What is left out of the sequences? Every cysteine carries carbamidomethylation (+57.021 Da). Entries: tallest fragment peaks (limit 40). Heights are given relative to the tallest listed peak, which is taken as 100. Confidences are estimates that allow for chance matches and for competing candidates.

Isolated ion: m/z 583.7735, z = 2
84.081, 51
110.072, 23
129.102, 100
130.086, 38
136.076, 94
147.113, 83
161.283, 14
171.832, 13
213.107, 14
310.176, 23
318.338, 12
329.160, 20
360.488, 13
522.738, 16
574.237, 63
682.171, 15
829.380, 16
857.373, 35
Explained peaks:
| m/z | ion |
|---|---|
| 147.113 | y1 |
| 310.176 | y2 |
| 329.160 | b3 |
| 574.237 | b5 |
| 857.373 | b7 |
| 129.102 | y1-18 |
| 130.086 | y1-17 |
| 829.380 | a7 |
| 84.081 | immonium K-17 |
| 136.076 | immonium Y |
Candidates, best first:
1. RGDNMPWYK, probability 99%
Mass error: -1.2 ppm; Bond coverage: 4 of 8; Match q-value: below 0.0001; Taxon: Nitrososphaera viennensis

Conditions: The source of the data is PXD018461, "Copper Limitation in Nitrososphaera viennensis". Species sampled: Nitrososphaera viennensis EN76. Recorded for this sample: strain: EN76; material: cells; treatment: copper limitation (TETA chelator); time: 13 days; extract: TRIzol protein extract. The sample was digested using trypsin. The peptides were measured on Q Exactive Plus. Charge deconvolution was applied to those fragments whose charge was readable.